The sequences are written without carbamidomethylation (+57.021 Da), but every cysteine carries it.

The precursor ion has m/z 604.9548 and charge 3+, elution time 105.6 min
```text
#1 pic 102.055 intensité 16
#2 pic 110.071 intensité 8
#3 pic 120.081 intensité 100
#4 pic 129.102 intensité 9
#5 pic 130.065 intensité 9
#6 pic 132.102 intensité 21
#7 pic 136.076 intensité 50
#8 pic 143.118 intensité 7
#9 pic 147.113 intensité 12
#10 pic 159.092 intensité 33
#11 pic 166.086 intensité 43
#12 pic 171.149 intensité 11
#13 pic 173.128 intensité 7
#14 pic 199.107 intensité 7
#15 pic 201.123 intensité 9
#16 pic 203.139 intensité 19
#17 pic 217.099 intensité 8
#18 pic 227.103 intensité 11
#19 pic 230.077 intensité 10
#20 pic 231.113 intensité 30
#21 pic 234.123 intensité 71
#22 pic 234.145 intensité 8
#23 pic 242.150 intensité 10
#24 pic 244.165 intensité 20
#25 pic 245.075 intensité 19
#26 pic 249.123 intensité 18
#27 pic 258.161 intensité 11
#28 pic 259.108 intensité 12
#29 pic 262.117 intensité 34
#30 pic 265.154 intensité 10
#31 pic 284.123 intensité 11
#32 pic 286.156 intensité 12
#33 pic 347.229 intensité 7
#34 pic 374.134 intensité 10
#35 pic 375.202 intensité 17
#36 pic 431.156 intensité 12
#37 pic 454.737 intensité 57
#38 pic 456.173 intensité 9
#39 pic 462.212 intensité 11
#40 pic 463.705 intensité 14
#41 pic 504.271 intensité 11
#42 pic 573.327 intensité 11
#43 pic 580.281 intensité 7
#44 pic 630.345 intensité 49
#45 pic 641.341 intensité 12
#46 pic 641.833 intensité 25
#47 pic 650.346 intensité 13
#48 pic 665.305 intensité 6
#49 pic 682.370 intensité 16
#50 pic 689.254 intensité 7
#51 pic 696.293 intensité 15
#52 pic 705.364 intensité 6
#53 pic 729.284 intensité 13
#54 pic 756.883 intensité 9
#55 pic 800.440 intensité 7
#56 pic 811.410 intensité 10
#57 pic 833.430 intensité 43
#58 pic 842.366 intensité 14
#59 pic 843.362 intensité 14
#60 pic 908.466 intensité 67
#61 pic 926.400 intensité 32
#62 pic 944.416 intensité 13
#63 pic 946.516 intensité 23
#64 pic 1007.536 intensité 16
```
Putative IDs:
1. EFDEWVVPEHMLGPK: 0.90
Molecular formula: C84H121N19O24S | Calculated mass: 1811.8553 Da | Precursor mass error: -7.0 ppm | Share of listed intensity explained: 36% | Backbone bonds with an ion: 6 of 14 | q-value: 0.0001 | Precursor neutral mass: 1811.843 Da
Assigned peaks:
```text
#1 pic 102.055 intensité 16 (a1)
#2 pic 110.071 intensité 8 (imm. H)
#3 pic 120.081 intensité 100 (imm. F)
#4 pic 129.102 intensité 9 (y1-H2O)
#5 pic 130.065 intensité 9 (unassigned)
#6 pic 132.102 intensité 21 (unassigned)
#7 pic 136.076 intensité 50 (unassigned)
#8 pic 143.118 intensité 7 (unassigned)
#9 pic 147.113 intensité 12 (y1)
#10 pic 159.092 intensité 33 (imm. W)
#11 pic 166.086 intensité 43 (unassigned)
#12 pic 171.149 intensité 11 (unassigned)
#13 pic 173.128 intensité 7 (unassigned)
#14 pic 199.107 intensité 7 (unassigned)
#15 pic 201.123 intensité 9 (unassigned)
#16 pic 203.139 intensité 19 (unassigned)
#17 pic 217.099 intensité 8 (unassigned)
#18 pic 227.103 intensité 11 (unassigned)
#19 pic 230.077 intensité 10 (unassigned)
#20 pic 231.113 intensité 30 (unassigned)
#21 pic 234.123 intensité 71 (unassigned)
#22 pic 234.145 intensité 8 (unassigned)
#23 pic 242.150 intensité 10 (unassigned)
#24 pic 244.165 intensité 20 (y2)
#25 pic 245.075 intensité 19 (unassigned)
#26 pic 249.123 intensité 18 (a2)
#27 pic 258.161 intensité 11 (unassigned)
#28 pic 259.108 intensité 12 (b2-H2O)
#29 pic 262.117 intensité 34 (unassigned)
#30 pic 265.154 intensité 10 (unassigned)
#31 pic 284.123 intensité 11 (unassigned)
#32 pic 286.156 intensité 12 (unassigned)
#33 pic 347.229 intensité 7 (unassigned)
#34 pic 374.134 intensité 10 (b3-H2O)
#35 pic 375.202 intensité 17 (unassigned)
#36 pic 431.156 intensité 12 (internal-DEW)
#37 pic 454.737 intensité 57 (y8++)
#38 pic 456.173 intensité 9 (unassigned)
#39 pic 462.212 intensité 11 (unassigned)
#40 pic 463.705 intensité 14 (unassigned)
#41 pic 504.271 intensité 11 (y9++)
#42 pic 573.327 intensité 11 (unassigned)
#43 pic 580.281 intensité 7 (unassigned)
#44 pic 630.345 intensité 49 (unassigned)
#45 pic 641.341 intensité 12 (unassigned)
#46 pic 641.833 intensité 25 (unassigned)
#47 pic 650.346 intensité 13 (unassigned)
#48 pic 665.305 intensité 6 (internal-PEHMLG)
#49 pic 682.370 intensité 16 (y6)
#50 pic 689.254 intensité 7 (b5-H2O)
#51 pic 696.293 intensité 15 (unassigned)
#52 pic 705.364 intensité 6 (unassigned)
#53 pic 729.284 intensité 13 (unassigned)
#54 pic 756.883 intensité 9 (unassigned)
#55 pic 800.440 intensité 7 (unassigned)
#56 pic 811.410 intensité 10 (y7)
#57 pic 833.430 intensité 43 (unassigned)
#58 pic 842.366 intensité 14 (unassigned)
#59 pic 843.362 intensité 14 (unassigned)
#60 pic 908.466 intensité 67 (y8)
#61 pic 926.400 intensité 32 (unassigned)
#62 pic 944.416 intensité 13 (unassigned)
#63 pic 946.516 intensité 23 (unassigned)
#64 pic 1007.536 intensité 16 (y9)
```

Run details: enzyme=trypsin. Ions fragmented via HCD.